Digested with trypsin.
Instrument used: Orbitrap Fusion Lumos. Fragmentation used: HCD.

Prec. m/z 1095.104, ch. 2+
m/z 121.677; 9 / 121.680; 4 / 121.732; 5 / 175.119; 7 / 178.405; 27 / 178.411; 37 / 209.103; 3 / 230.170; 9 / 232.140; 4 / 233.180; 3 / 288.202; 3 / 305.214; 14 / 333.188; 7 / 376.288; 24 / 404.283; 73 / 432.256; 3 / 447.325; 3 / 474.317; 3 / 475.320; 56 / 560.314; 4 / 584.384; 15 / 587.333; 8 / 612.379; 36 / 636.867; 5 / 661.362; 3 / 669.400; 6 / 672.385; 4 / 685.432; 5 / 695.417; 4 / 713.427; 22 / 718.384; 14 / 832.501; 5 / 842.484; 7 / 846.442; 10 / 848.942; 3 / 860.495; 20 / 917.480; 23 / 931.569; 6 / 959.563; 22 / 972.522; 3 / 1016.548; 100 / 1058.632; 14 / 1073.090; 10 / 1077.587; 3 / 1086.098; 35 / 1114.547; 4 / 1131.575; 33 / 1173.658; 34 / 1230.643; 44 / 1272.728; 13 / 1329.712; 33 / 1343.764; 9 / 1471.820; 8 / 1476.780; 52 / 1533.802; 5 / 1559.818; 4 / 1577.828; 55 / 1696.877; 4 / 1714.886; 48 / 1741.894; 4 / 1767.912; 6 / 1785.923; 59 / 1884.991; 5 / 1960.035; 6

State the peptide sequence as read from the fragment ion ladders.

The 2+ precursor at m/z 1095.104 corresponds to a neutral mass of 2188.193 Da.

For the y series, read from the C-terminus and start from water plus a proton (19.018):
y1 175.119: +156.101 = R
y2 232.140: +57.021 = G
y3 333.188: +101.048 = T
y4 432.256: +99.068 = V
y5 560.314: +128.058 = Q
y6 661.362: +101.048 = T
y7 718.384: +57.022 = G
y8 846.442: +128.058 = Q
y9 917.480: +71.038 = A
y10 1016.548: +99.068 = V
y11 1131.575: +115.027 = D
y12 1230.643: +99.068 = V
y13 1329.712: +99.069 = V
y14 1476.780: +147.068 = F
y15 1577.828: +101.048 = T
y16 1714.886: +137.058 = H
y17 1785.923: +71.037 = A
MH+ exceeds the last y ion by 403.28, corresponding to V with the terminal +304.21

The b series goes from the N-terminus, and its starting value is a proton (1.007):
b1 404.283: +403.276 = V with the terminal +304.21
b2 475.320: +71.037 = A
b3 612.379: +137.059 = H
b4 713.427: +101.048 = T
b5 860.495: +147.068 = F
b6 959.563: +99.068 = V
b7 1058.632: +99.069 = V
b8 1173.658: +115.026 = D
b9 1272.728: +99.070 = V
b10 1343.764: +71.036 = A
b11 1471.820: +128.056 = Q

The matched sequence, (+304.21)-VAHTFVVDVAQGTQVTGR, has a theoretical mass of 2188.193 Da.

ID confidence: 0.99
Assignments: 175.12 y1 +R, 232.14 y2 +G, 333.19 y3 +T, 432.26 y4 +V, 560.31 y5 +Q, 661.36 y6 +T, 718.38 y7 +G, 846.44 y8 +Q, 917.48 y9 +A, 1016.55 y10 +V, 1131.58 y11 +D, 1230.64 y12 +V, 1329.71 y13 +V, 1476.78 y14 +F, 1577.83 y15 +T, 1714.89 y16 +H, 1785.92 y17 +A, 404.28 b1 +(+304.21)-V, 475.32 b2 +A, 612.38 b3 +H, 713.43 b4 +T, 860.50 b5 +F, 959.56 b6 +V, 1058.63 b7 +V, 1173.66 b8 +D, 1272.73 b9 +V, 636.87 b9 2+, 1343.76 b10 +A, 672.39 b10 2+, 1471.82 b11 +Q, 1114.55 y11-NH3, 1559.82 y15-H2O, 1696.88 y16-H2O, 848.94 y16-H2O 2+, 1767.91 y17-H2O, 695.42 b4-H2O, 842.48 b5-H2O, 376.29 a1, 447.33 a2, 584.38 a3, 685.43 a4, 832.50 a5, 931.57 a6, 1086.10 parent-H2O 2+, 209.10 int. AH, 305.21 intact tag